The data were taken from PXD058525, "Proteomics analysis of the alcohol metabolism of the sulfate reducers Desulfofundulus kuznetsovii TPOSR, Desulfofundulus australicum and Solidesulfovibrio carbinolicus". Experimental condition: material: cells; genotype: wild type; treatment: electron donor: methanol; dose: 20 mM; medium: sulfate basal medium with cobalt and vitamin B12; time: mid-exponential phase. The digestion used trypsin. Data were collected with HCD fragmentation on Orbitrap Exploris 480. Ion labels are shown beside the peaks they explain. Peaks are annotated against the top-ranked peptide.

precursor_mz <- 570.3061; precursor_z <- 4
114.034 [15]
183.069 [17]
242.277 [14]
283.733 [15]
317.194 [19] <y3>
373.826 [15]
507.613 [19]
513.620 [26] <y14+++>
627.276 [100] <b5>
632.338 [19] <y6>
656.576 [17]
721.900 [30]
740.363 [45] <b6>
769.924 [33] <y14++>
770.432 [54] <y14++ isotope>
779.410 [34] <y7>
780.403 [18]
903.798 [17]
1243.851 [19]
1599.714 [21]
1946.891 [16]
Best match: ERPEDIPALLDHLFSVEAAR
Conf.: 0.90
Mods: none
Molecular formula: C101H160N28O32
Theoretical neutral mass: 2277.1753 Da
Explained intensity: 59%
Bonds covered: 5 of 19
Protein: Sigma-54-dependent Fis family transcriptional regulator (C3Y92_01215, A0A4P6HFK0)
Protein positions: 354-373
Stretches of unproven order: E1-D5, P7-L13, S15-E17, A18-R20